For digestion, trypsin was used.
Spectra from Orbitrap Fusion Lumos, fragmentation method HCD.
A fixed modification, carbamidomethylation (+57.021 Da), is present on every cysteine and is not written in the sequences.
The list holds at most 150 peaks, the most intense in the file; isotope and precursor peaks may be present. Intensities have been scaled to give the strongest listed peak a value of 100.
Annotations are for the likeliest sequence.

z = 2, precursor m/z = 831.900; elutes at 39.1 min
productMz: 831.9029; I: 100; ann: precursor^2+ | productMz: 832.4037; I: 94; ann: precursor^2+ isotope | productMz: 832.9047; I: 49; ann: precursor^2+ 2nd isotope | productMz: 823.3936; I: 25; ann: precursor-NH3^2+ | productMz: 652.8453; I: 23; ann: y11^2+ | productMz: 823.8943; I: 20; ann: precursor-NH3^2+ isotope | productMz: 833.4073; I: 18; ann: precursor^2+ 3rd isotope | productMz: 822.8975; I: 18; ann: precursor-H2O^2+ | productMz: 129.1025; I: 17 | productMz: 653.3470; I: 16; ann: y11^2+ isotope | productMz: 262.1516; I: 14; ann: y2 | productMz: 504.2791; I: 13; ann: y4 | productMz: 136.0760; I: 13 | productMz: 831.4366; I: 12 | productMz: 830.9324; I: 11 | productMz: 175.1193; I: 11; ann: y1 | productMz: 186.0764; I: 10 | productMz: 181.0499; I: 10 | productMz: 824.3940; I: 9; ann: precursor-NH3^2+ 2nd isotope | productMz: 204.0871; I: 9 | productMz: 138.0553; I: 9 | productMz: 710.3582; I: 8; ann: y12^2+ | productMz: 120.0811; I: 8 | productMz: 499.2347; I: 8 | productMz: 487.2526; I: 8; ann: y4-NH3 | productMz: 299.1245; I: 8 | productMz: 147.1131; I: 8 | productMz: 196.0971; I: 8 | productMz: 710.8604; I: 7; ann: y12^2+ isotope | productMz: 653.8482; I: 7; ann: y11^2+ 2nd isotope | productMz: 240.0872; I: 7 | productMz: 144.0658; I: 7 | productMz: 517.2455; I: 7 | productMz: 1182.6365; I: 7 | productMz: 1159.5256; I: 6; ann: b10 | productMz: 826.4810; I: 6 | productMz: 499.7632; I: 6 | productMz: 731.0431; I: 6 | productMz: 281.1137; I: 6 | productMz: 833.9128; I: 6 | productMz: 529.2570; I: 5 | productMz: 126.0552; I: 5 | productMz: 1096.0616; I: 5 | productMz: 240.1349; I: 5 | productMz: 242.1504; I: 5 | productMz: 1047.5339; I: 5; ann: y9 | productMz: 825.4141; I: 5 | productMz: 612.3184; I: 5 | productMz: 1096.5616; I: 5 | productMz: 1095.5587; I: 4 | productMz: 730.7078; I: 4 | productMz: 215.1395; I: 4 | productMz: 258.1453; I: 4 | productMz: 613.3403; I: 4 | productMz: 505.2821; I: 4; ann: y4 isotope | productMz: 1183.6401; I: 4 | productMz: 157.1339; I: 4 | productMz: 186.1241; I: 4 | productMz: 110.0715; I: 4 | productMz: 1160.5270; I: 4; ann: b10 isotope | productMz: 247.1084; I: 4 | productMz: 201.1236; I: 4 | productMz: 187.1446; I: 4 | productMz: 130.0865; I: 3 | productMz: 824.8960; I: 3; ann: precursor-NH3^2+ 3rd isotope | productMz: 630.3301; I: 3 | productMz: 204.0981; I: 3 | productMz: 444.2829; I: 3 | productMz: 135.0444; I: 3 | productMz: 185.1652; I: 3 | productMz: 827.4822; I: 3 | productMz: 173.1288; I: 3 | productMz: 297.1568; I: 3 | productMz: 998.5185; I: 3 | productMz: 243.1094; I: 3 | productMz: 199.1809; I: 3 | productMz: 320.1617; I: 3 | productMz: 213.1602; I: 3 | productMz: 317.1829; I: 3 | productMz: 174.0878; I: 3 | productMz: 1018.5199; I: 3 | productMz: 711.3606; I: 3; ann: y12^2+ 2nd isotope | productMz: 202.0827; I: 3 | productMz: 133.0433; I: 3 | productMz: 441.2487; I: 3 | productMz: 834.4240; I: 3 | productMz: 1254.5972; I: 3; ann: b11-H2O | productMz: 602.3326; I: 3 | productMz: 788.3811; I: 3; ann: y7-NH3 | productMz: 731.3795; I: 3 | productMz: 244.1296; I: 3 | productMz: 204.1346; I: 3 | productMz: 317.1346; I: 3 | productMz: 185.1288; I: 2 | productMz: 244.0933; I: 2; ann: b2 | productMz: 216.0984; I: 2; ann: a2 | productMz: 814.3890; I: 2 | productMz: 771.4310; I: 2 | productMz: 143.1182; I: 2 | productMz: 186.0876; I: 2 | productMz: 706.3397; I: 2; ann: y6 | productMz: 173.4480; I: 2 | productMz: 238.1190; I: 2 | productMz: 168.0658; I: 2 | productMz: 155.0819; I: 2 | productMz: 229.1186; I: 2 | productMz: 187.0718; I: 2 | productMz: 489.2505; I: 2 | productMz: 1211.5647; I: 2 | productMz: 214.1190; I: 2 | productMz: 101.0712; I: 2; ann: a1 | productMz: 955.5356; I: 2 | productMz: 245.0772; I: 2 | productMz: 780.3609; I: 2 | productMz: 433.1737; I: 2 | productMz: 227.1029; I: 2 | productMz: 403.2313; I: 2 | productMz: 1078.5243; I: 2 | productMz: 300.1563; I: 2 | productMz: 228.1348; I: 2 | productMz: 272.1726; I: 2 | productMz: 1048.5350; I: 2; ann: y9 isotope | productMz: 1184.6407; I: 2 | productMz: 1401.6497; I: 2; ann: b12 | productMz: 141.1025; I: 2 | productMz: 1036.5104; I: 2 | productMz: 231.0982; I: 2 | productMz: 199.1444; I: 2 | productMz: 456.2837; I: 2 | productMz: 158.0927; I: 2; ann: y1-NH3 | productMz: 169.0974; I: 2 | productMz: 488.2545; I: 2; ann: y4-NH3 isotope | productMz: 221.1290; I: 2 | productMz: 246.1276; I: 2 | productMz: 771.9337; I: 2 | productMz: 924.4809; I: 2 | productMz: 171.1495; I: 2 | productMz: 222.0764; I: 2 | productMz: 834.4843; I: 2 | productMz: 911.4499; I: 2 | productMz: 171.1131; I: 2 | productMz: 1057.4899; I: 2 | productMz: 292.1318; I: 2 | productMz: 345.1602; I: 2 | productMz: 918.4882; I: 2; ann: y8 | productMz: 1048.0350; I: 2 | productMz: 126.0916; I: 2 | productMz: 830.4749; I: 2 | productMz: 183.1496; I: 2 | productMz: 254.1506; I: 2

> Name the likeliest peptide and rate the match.
QDDTRELVSDIESR - confident, 99%

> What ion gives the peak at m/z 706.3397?
You are looking at y6 at m/z 706.3397, which corresponds to the last 6 residues (SDIESR), charge 1+.

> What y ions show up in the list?
y1, y2, y4, y6, y8, y9, y11 and y12.

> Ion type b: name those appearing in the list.
b2, b10 and b12.

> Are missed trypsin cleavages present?
1, namely after R5.